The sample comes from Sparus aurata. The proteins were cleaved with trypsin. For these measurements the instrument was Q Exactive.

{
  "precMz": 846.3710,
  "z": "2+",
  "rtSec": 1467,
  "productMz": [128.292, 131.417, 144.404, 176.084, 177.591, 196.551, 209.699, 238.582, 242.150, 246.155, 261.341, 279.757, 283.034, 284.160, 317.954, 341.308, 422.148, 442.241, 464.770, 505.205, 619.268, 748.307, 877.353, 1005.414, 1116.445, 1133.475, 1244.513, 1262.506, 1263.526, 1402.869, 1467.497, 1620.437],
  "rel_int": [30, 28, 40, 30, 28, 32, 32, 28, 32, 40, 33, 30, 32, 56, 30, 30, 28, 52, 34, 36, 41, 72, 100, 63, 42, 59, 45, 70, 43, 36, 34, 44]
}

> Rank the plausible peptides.
STLQEQQEEDEEAR
Match confidence: firm

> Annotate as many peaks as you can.
246.155 [y2]; 619.268 [y5]; 748.307 [y6]; 877.353 [y7]; 1005.414 [y8]; 1133.475 [y9]; 1262.506 [y10]; 1116.445 [y9-NH3]; 1244.513 [y10-H2O]; 284.160 [b3-H2O]; 242.150 [LQ internal]

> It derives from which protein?
Myosin heavy chain 10 (MYH10, A0A671UJA6), residues 1360 to 1373.

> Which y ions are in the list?
y2, y5, y6, y7, y8, y9 and y10.